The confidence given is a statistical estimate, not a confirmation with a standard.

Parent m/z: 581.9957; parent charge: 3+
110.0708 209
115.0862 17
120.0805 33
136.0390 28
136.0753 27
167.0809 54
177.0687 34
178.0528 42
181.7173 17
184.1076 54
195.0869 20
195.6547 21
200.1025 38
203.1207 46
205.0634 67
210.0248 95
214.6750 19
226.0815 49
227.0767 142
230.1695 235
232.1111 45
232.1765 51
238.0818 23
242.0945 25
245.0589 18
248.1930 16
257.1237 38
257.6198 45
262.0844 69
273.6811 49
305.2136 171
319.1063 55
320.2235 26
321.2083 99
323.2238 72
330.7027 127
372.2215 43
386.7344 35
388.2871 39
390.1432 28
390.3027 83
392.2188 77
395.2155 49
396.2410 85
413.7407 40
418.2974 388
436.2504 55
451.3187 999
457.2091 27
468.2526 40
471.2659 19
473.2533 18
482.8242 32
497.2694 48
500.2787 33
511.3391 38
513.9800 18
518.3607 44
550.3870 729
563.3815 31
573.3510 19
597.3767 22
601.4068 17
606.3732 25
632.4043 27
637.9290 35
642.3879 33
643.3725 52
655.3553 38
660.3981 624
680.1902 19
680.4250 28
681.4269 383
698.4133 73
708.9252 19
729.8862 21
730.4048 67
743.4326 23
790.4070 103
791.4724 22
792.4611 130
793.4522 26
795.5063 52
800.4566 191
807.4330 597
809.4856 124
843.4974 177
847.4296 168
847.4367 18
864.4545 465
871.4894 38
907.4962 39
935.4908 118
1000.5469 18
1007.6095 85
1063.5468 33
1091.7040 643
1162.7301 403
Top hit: [TMTpro]-LQNM[Oxidation]GAQMVK[TMTpro] [very high]
Mods: a TMTpro tag on the N-terminus, oxidation on M4 and a TMTpro tag on K10
Chemical formula: C62[13C]14H132N16[15N]4O21S2
Calculated mass: 1742.9668 Da
Precursor mass error: -0.9 ppm
Cleavages seen: 8 of 9
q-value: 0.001
Neutral mass: 1742.965 Da
Order taken from the database: Q2-N3
Peak annotations: 451.3187 y1, 550.3870 y2, 660.3981 b3, 807.4330 b4, 864.4545 b5, 418.2974 b1, 681.4269 y3, 800.4566 b5-CH4SO, 305.2136 whole tag, 847.4296 b5-NH3, 792.4611 y4-NH3, 809.4856 y4, 935.4908 b6, 790.4070 b4-NH3, 390.3027 a1, 262.0844 internal NM[Oxidation], 205.0634 internal M[Oxidation]G, 319.1063 internal NM[Oxidation]G, 643.3725 b3-NH3, 518.3607 a2, 907.4962 a6, 200.1025 internal AQ, 871.4894 b6-CH4SO, 257.1237 internal GAQ, 177.0687 internal M[Oxidation]G-CO, 642.3879 b3-H2O, 1063.5468 b7, 390.1432 internal QNM[Oxidation], 632.4043 a3, 743.4326 b4-CH4SO, 791.4724 y4-H2O

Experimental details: Proteins were cut into peptides with trypsin. Run on Orbitrap Exploris 480. The software merged each recognised isotope cluster into one peak at charge 1.